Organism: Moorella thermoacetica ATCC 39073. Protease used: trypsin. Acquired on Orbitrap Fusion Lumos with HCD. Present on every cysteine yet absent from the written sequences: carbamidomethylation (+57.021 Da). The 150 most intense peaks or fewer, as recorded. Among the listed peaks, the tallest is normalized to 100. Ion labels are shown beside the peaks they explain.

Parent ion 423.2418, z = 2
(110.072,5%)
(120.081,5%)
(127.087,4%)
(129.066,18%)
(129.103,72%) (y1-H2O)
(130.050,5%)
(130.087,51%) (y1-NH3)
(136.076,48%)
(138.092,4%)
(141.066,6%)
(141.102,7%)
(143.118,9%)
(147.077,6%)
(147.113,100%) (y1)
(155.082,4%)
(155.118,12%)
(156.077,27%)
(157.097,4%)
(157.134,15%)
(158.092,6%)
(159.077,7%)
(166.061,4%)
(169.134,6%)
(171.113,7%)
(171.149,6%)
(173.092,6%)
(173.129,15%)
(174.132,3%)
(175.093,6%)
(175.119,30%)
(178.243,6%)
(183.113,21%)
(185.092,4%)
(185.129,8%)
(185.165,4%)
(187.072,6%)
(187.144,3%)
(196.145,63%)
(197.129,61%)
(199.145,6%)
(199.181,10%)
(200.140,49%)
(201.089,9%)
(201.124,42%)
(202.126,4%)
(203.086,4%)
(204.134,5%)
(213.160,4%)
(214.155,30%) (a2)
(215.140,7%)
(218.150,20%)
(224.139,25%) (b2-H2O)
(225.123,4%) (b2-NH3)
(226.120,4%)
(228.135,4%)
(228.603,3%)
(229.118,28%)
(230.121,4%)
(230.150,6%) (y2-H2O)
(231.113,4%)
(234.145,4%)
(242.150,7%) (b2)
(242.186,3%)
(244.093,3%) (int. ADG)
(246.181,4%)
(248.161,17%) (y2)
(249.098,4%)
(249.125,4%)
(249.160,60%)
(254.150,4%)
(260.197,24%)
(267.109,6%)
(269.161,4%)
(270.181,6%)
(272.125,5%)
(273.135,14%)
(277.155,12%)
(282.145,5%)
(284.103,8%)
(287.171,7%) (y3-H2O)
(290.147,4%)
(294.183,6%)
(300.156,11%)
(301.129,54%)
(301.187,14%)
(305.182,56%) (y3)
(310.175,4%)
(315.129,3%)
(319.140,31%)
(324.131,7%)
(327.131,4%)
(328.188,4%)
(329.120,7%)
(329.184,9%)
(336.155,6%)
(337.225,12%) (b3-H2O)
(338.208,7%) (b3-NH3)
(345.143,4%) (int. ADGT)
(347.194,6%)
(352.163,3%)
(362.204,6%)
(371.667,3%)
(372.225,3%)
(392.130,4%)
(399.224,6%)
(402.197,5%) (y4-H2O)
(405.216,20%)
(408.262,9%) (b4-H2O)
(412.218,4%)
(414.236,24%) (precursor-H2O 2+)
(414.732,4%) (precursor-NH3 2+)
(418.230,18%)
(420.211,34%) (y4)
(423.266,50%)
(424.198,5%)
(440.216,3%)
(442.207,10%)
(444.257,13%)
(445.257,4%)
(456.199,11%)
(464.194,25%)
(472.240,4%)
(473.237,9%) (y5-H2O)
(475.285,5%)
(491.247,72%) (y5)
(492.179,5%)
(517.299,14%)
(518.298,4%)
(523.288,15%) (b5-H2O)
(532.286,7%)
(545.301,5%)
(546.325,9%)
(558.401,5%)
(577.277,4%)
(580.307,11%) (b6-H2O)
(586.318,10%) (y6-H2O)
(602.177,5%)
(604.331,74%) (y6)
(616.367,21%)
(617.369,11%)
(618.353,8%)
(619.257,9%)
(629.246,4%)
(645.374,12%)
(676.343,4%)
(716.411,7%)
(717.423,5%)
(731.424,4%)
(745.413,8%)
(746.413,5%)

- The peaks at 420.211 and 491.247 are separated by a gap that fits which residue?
  The residue matching the gap of 71.036 is alanine (A), residue mass 71.037.

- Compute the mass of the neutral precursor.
  First m/z − 1.00728, then × 2: 844.469 Da.

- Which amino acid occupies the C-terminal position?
  Lysine, written K.

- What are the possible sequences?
  QILADGTK, 0.90
Likely interfering peptide: EAVALGASK, charge 2, m/z 423.24; its peaks: b2 at 201.089, y2 at 234.145, b3 at 300.156, y4 at 362.204, y5 at 475.285, y6 at 546.325